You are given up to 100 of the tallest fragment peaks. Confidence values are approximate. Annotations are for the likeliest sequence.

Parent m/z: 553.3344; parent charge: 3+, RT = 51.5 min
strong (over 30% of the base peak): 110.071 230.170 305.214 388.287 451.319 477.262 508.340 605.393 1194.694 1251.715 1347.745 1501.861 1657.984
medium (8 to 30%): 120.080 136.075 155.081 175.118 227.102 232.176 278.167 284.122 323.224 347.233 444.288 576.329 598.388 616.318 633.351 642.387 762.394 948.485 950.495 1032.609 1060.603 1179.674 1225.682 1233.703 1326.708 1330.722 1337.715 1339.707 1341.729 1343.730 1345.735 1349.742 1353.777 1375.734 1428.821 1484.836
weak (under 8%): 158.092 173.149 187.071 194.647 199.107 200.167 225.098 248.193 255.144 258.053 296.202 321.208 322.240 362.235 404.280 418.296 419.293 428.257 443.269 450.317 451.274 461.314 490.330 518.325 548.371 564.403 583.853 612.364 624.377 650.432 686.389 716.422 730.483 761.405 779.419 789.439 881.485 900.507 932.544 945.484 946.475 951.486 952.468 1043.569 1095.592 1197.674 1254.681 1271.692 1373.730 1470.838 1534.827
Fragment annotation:
| m/z | ion |
|---|---|
| 451.32 | y1 |
| 598.39 | y2 |
| 900.51 | y5 |
| 1197.67 | y8 |
| 461.31 | b1 |
| 932.54 | b6 |
| 1060.60 | b7 |
| 1179.67 | y8-H2O |
| 642.39 | b3-NH3 |
| 321.21 | b3-H2O²⁺ |
| 1043.57 | b7-NH3 |
| 1032.61 | a7 |
| 1657.98 | parent |
| 120.08 | immonium F |
| 305.21 | whole tag |
Potential peptides:
1. [TMTpro]-RPTVSSQFK[TMTpro]	0.90
Molecular formula: C62[13C]14H126N16[15N]4O20 | Theoretical neutral mass: 1656.9808 Da | Protein match: Unconventional myosin-X (Myo10, F8VQB6) | Residues: 608-616 | Neutral mass: 1656.981 Da | Order not shown by the fragments: P2-V4

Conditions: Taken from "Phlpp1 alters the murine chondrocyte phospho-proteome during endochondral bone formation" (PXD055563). Source species: Mus musculus. Experimental condition: material: chondrocytes; extract: total protein (unenriched); fraction: 12. The protein sample was treated with trypsin for digestion. Mass spectrometer: Orbitrap Fusion Lumos.